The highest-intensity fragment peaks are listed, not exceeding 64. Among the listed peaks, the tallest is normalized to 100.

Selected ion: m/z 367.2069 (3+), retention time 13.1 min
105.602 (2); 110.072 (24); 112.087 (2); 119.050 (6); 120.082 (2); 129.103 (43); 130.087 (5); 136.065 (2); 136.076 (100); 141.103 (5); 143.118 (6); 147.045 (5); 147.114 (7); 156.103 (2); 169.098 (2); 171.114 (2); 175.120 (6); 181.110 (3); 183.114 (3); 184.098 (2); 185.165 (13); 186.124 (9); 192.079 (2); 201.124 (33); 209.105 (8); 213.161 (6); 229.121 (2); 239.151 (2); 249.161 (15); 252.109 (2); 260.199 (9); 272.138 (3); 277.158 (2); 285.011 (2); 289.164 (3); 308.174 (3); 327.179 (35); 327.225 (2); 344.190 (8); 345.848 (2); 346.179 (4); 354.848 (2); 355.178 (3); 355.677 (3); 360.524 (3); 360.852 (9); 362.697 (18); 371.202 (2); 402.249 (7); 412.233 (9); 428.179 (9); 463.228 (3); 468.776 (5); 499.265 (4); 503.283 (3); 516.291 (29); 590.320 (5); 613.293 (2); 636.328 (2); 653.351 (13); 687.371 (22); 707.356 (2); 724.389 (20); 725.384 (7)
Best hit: YLVAHNINR 99%
Mods: none | Theoretical neutral mass: 1098.5934 Da | Error: +4.9 ppm | Intensity explained: 59% | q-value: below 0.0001 | Protein: Malonyl CoA-acyl carrier protein transacylase, mitochondrial (MCT1, Q12283) | Location: 141-149 | Organism: Saccharomyces cerevisiae | Measured neutral mass: 1098.599 Da | Order not shown by the fragments: none
Assignments:
| m/z | ion |
|---|---|
| 110.072 | imm(H) |
| 112.087 | imm(R-NH3) |
| 136.076 | imm(Y) |
| 143.118 | VA-CO internal |
| 171.114 | VA internal |
| 175.120 | y1 |
| 181.110 | AH-CO internal |
| 185.165 | LV-CO internal |
| 209.105 | AH internal |
| 213.161 | LV internal |
| 249.161 | a2 |
| 252.109 | HN internal |
| 272.138 | y2-NH3 |
| 277.158 | b2 |
| 289.164 | y2 |
| 308.174 | VAH internal |
| 327.179 | y5^2+ |
| 362.697 | y6^2+ |
| 402.249 | y3 |
| 412.233 | y7^2+ |
| 468.776 | y8^2+ |
| 499.265 | y4-NH3 |
| 516.291 | y4 |
| 636.328 | y5-NH3 |
| 653.351 | y5 |
| 707.356 | y6-NH3 |
| 724.389 | y6 |

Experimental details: The sample under study is from Saccharomyces cerevisiae. Sample details: material: mitochondria; genotype: wild type; method: Orbitrap Exploris 480, DDA positive mode. The proteins had been digested by trypsin. Fragmentation | HCD.